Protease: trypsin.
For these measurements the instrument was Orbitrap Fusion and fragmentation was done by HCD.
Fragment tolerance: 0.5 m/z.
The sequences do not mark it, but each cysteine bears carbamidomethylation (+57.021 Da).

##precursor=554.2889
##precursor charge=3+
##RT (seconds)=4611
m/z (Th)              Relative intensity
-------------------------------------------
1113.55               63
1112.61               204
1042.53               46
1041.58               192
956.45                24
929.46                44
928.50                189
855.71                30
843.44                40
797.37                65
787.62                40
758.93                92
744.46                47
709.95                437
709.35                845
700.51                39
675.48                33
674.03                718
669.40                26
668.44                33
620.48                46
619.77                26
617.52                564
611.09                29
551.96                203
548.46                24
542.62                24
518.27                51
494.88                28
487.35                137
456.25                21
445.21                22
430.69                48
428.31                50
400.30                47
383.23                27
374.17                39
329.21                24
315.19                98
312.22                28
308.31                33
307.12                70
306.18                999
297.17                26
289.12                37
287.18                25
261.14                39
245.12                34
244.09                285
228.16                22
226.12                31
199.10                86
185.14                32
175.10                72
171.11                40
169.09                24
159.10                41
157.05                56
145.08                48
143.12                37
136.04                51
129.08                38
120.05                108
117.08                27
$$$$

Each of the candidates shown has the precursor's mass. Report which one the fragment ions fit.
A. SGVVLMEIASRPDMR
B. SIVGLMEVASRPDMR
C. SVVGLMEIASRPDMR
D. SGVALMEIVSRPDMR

Candidate D: SGVALMEIVSRPDMR. Ion matches (b and y): 11 for A, 6 for B, 7 for C and 16 for D.

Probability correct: 0.99
Labelled peaks: 117.08 (a2); 145.08 (b2); 175.10 (y1); 226.12 (b3-18); 244.09 (b3); 289.12 (y2-17); 297.17 (b4-18); 306.18 (y2); 315.19 (b4); 400.30 (a5); 428.31 (b5); 430.69 (y7^2); 487.35 (y8^2); 518.27 (y4); 551.96 (y9^2); 617.52 (y10^2); 674.03 (y11^2); 709.35 (y12^2); 758.93 (y13^2); 787.62 (y14^2); 843.44 (y7-17)